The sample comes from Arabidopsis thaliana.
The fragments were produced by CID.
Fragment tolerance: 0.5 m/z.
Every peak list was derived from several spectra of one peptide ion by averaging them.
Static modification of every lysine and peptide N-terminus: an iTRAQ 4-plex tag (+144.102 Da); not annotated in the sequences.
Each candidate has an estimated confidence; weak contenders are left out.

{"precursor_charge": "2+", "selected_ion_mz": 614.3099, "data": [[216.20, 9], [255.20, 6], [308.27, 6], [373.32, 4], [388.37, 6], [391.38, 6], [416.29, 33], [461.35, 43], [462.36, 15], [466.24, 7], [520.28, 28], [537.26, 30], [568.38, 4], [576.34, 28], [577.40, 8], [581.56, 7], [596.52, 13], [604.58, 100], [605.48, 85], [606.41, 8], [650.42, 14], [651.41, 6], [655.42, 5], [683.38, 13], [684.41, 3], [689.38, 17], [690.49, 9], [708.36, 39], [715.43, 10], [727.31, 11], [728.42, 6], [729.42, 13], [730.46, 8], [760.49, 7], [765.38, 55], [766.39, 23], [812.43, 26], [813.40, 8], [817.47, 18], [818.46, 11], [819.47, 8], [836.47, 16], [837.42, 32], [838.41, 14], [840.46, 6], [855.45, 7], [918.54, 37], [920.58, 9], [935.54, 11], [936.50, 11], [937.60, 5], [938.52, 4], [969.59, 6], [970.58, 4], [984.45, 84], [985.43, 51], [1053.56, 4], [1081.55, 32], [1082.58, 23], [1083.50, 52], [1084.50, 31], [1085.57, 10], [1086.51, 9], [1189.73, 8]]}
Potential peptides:
* VFEYEGSPR (confidence 0.99)
Share of listed intensity explained: 30% | Source protein: Monodehydroascorbate reductase, chloroplastic/mitochondrial (MDAR5, P92947) | Residues: 401-409 | Species: Arabidopsis thaliana | Residues whose order the peaks leave open: G6-P8
Peak labels:
| m/z | ion |
|---|---|
| 216.20 | a1 |
| 255.20 | y2-NH3 |
| 373.32 | b2-H2O |
| 391.38 | b2 |
| 416.29 | y4 |
| 520.28 | b3 |
| 655.42 | a4 |
| 683.38 | b4 |
| 684.41 | b4 13C |
| 708.36 | y6 |
| 812.43 | b5 |
| 813.40 | b5 13C |
| 837.42 | y7 |
| 838.41 | y7 13C |
| 984.45 | y8 |
| 985.43 | y8 13C |
| 1053.56 | b8 |